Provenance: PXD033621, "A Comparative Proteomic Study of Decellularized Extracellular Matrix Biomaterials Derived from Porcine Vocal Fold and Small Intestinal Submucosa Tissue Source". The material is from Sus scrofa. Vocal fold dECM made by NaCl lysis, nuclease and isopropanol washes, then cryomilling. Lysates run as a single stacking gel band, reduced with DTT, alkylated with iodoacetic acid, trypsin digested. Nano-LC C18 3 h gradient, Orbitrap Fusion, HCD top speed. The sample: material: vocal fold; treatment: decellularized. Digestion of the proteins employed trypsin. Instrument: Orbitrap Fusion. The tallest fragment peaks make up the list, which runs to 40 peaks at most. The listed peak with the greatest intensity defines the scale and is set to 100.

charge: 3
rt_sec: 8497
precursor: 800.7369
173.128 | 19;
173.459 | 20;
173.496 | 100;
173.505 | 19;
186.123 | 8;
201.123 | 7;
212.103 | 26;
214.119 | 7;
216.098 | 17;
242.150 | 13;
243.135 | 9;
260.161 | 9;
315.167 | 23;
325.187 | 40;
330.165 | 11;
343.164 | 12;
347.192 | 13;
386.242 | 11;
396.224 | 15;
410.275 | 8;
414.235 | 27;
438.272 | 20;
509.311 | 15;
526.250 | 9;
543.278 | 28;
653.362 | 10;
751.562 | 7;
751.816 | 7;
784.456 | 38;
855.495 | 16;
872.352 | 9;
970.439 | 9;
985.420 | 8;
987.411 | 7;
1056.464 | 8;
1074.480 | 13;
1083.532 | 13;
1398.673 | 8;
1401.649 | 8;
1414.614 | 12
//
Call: SLNVEPDGTGLTC[+58.0055]SLAPNIISQL, probability 90%
PTMs: carboxymethylation on C13 | Elemental formula: C102H170N26O38S | Explained intensity: 58% | Bond coverage: 10 of 22 | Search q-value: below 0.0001 | Source protein: Peroxiredoxin-5 (PRDX5, A0A8D0VPF4) | Residues: 148-170 | Measured neutral mass: 2399.189 Da
Ion assignments:
173.128	a2+
201.123	b2+
216.098	internal-GTG
242.150	y2-H2O+
243.135	y2-NH3+
260.161	y2+
315.167	b3+
325.187	internal-PNI
330.165	y3-NH3+
343.164	internal-NVE
347.192	y3+
386.242	a4+
396.224	b4-H2O+
414.235	b4+
438.272	internal-PNII
526.250	b5-NH3+
543.278	b5+
653.362	internal-PNIISQ
784.456	y7+
855.495	y8+
970.439	b10+
1083.532	b11+
1414.614	b14-H2O+